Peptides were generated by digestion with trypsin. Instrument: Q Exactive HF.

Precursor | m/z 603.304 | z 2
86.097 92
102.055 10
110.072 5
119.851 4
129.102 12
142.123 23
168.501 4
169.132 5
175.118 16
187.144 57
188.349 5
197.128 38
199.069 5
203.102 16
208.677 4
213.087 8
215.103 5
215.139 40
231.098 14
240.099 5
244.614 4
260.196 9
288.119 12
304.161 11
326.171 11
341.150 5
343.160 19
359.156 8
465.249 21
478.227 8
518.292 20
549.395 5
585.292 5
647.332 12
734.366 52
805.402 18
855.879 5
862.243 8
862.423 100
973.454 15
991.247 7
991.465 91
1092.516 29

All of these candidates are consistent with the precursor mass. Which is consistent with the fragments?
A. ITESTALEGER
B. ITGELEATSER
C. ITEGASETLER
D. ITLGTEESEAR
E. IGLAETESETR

C, ITEGASETLER.

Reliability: confident
Marked peaks: y8 at 862.423, immonium L/I at 86.097, y9 at 991.465, a2 at 187.144, y6 at 734.366, b2 at 215.139, b2-H2O at 197.128, y10 at 1092.516, y4 at 518.292, y7 at 805.402, internal TE-CO at 203.102, y1 at 175.118, y9-H2O at 973.454, internal TE at 231.098, internal TEG at 288.119, y5 at 647.332, b3-H2O at 326.171, y2 at 304.161, immonium E at 102.055, internal TEGA at 359.156, internal TE-H2O at 213.087